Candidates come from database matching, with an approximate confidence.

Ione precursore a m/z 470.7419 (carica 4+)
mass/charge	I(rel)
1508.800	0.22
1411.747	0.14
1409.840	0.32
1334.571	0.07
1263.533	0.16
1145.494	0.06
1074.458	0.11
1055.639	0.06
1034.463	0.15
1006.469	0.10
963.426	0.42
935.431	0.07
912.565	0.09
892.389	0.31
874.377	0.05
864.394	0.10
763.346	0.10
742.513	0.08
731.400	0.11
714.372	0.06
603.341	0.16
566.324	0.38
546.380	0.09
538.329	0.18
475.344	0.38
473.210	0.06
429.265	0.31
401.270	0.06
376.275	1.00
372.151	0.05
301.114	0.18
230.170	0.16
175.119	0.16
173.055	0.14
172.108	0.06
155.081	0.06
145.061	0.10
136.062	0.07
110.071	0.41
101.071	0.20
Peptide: GDQAPGHDREAEAAVK(+229.16)
Confidence: almost certain, 99%
Formula: C75[13C]4H127N24[15N]O28
Theoretical neutral mass: 1878.9387 Da
Mass error: -0.1 ppm
Bond coverage: 8 of 15
Protein match: Synaptotagmin-like protein 1 (SYTL1, Q8IYJ3)
Observed mass: 1878.938 Da
Assignments: y1 at 376.28, immonium H at 110.07, y2 at 475.34, y12 at 1508.80, immonium Q at 101.07, b3 at 301.11, b12 at 1263.53, whole tag at 230.17, y11 at 1411.75, b2 at 173.06, a2 at 145.06, y3 at 546.38, b13 at 1334.57, int(PG) at 155.08, b4 at 372.15

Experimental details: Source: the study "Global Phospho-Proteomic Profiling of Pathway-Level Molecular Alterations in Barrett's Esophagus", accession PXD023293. organism=Homo sapiens. The proteins underwent trypsin digestion. For these measurements the instrument was Q Exactive HF-X. Peaks come from MaxQuant's processed lists, in which most multiply charged fragments are given as 1+.